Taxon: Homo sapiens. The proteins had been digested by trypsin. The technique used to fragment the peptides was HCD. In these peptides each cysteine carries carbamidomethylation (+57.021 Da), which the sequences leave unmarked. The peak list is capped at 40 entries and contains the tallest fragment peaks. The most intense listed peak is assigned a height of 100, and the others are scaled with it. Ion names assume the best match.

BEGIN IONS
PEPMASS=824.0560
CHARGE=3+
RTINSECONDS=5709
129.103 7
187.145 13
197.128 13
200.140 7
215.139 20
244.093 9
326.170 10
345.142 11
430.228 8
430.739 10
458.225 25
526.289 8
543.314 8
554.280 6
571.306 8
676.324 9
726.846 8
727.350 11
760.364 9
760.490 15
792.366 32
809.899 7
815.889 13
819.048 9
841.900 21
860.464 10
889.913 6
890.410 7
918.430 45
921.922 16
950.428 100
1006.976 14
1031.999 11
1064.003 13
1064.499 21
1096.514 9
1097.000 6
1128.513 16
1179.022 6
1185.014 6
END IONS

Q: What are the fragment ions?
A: a2 at 187.145, b2-H2O at 197.128, b2 at 215.139, internal-EN at 244.093, b3-H2O at 326.170, internal-TEN at 345.142, a4 at 430.228, y7++ at 430.739, b4 at 458.225, a5 at 543.314, b5-NH3 at 554.280, b5 at 571.306, y12++ at 676.324, y13++ at 726.846, y13++ iso1 at 727.350, y14-CH4SO++ at 760.364, y14++ at 792.366, y15-CH4SO++ at 809.899, y15++ at 841.900, y7 at 860.464, y16-CH4SO++ at 889.913, y16-CH4SO++ iso1 at 890.410, y17-CH4SO++ at 918.430, y16++ at 921.922, y17++ at 950.428, y18++ at 1006.976, y19-CH4SO++ at 1031.999, y19++ at 1064.003, y19++ iso1 at 1064.499, y20-CH4SO++ at 1096.514, y20++ at 1128.513, y21++ at 1179.022

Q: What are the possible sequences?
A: ITENIGCVMTGM[Oxidation]TADSRSQVQR
ID confidence: very strong, 98%

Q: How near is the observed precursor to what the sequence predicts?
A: Compared with the calculated m/z (824.0543), the error amounts to +2.1 ppm.

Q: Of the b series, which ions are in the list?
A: b2, b4 and b5.